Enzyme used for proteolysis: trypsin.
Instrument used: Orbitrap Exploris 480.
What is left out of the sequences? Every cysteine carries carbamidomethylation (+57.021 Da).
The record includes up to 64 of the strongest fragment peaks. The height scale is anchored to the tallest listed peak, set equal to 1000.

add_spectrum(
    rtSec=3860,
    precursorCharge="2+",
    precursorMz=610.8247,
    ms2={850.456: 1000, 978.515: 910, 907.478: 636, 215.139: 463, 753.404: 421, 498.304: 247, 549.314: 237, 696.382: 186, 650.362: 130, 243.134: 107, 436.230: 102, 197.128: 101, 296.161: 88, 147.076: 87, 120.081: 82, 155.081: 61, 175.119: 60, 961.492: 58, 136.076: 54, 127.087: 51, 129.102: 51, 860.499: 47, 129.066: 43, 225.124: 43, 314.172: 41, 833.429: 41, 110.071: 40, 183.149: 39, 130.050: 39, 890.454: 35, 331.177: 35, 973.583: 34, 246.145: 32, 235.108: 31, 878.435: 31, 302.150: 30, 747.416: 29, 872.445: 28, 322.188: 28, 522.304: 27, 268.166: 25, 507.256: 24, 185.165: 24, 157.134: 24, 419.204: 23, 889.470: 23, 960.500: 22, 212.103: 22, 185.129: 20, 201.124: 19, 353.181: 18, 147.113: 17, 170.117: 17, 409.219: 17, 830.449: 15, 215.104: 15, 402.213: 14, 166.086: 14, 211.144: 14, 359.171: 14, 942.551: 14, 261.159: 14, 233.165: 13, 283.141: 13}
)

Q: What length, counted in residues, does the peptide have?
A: Length: 11 residues.

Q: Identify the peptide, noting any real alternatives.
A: EIAGPGFINFR
P(correct): 0.99

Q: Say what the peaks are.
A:
120.081	imm. F
127.087	GP-CO internal
129.066	AG internal
155.081	GP internal
157.134	IA-CO internal
175.119	y1
185.129	IA internal
212.103	GPG internal
215.139	a2
225.124	b2-H2O
233.165	FI-CO internal
243.134	b2
261.159	FI internal
283.141	AGPG internal
296.161	b3-H2O
302.150	PGF internal
314.172	b3
322.188	y2
353.181	b4-H2O
359.171	GPGF internal
419.204	y3-NH3
436.230	y3
507.256	b6-H2O
549.314	y4
696.382	y5
753.404	y6
833.429	y7-NH3
850.456	y7
890.454	y8-NH3
907.478	y8
961.492	y9-NH3
978.515	y9

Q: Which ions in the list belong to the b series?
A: b2 and b3.